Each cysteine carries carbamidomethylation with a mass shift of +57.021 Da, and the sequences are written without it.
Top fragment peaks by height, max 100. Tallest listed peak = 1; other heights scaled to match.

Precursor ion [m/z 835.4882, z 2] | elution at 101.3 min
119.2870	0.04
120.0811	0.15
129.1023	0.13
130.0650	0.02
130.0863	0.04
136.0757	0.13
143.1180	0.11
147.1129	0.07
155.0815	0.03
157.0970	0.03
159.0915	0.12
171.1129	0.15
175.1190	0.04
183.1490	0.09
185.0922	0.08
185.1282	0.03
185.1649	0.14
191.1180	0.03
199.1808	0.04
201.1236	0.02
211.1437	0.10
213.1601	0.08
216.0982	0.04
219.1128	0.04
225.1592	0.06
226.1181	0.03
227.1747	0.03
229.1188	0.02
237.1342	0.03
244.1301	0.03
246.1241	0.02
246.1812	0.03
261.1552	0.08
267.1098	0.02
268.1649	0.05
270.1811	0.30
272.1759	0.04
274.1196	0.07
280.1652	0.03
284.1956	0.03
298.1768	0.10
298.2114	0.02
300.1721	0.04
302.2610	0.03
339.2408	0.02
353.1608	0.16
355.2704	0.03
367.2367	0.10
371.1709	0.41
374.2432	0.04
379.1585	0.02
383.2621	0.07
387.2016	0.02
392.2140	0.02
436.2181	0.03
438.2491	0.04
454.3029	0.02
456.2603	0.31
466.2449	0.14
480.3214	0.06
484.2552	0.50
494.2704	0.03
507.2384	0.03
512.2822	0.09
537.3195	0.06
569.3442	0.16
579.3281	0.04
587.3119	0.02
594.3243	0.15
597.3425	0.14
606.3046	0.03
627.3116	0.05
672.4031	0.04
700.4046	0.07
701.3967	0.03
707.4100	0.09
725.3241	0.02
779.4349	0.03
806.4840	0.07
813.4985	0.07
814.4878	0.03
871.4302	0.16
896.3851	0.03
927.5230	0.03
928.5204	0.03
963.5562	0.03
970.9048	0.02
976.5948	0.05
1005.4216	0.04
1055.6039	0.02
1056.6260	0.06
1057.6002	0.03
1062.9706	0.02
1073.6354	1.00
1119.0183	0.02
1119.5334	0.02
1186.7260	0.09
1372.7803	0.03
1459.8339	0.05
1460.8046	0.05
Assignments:
  129.1023 y1-18
  130.0863 y1-17
  136.0757 imm Y
  143.1180 internal-GI-28
  147.1129 y1
  155.0815 internal-PG
  157.0970 internal-PS-28
  159.0915 imm W
  171.1129 internal-GI
  183.1490 a2
  185.0922 internal-PS
  185.1649 internal-IV-28
  211.1437 b2
  213.1601 internal-IV
  244.1301 y2-17
  246.1241 internal-SW-28
  261.1552 y2
  268.1649 internal-IPG
  270.1811 a3
  272.1759 internal-WI-28
  274.1196 internal-SW
  280.1652 b3-18
  298.1768 b3
  300.1721 internal-WI
  353.1608 internal-PSW-18
  367.2367 internal-PGIV
  371.1709 internal-PSW
  374.2432 y3
  387.2016 internal-SWI
  456.2603 a4
  466.2449 b4-18
  480.3214 internal-PGIVI
  484.2552 b4
  537.3195 y10^2+
  569.3442 a5
  579.3281 b5-18
  594.3243 y5
  597.3425 b5
  707.4100 y6
  806.4840 y7
  963.5562 b9
  976.5948 y9
  1056.6260 y10-17
  1073.6354 y10
  1186.7260 y11
  1372.7803 y12
  1459.8339 y13
Proposed sequence: IPSWIPGIVIGYLNK
How sure: very strong
Modifications: none
Calculated mass: 1668.9603 Da
Explained intensity: 74%
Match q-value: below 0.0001
Protein match: Coenzyme Q-binding protein COQ10 START domain-containing protein (Esi_0078_0002, D8LT21)
Measured neutral mass: 1668.962 Da

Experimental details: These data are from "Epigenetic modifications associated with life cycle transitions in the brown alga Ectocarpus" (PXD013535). This one is from Ectocarpus siliculosus. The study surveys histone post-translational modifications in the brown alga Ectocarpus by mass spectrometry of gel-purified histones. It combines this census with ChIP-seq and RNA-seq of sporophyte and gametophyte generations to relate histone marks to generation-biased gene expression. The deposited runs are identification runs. The protease used was trypsin. Fragmentation by HCD; spectra measured on Q Exactive HF-X.